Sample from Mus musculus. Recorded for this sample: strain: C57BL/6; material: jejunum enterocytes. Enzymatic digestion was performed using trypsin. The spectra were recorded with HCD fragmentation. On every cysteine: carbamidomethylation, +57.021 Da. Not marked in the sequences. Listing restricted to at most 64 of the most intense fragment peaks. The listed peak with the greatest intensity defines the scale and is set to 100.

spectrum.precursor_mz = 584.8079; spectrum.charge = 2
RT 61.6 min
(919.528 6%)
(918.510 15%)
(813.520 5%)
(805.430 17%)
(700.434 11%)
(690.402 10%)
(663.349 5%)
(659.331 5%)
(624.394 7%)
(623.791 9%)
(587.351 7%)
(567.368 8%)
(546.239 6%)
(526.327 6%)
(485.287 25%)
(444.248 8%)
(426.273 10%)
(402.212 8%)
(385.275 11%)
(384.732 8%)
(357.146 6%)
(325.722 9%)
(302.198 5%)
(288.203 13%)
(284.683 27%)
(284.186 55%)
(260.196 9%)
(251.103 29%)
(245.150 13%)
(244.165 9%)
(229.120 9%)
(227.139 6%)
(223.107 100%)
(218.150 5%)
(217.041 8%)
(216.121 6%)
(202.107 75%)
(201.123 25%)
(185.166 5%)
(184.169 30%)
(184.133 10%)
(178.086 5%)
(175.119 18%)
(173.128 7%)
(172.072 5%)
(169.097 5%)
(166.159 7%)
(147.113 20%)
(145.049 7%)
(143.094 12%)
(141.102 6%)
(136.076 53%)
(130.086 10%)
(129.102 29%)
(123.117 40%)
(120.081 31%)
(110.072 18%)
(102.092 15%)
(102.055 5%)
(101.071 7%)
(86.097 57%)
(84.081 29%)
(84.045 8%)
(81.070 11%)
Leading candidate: SYLDTSLEIK
Estimated probability: 99%
Modified residues: none | Molecular formula: C52H85N11O19 | Error: -0.9 ppm | Explained intensity: 38% | Cleavages seen: 5 of 9 | From protein: Baculoviral IAP repeat-containing protein 1a (Naip1, Q9QWK5) | Precursor neutral mass: 1167.601 Da
Ions assigned:
y1	147.113
y2	260.196
y6	690.402
y7	805.430
y8	918.510
b2	251.103
y1-H2O	129.102
y1-NH3	130.086
a2	223.107
immonium E-H2O	84.045
immonium K-NH3	84.081
immonium L/I	86.097
immonium E	102.055
immonium Y	136.076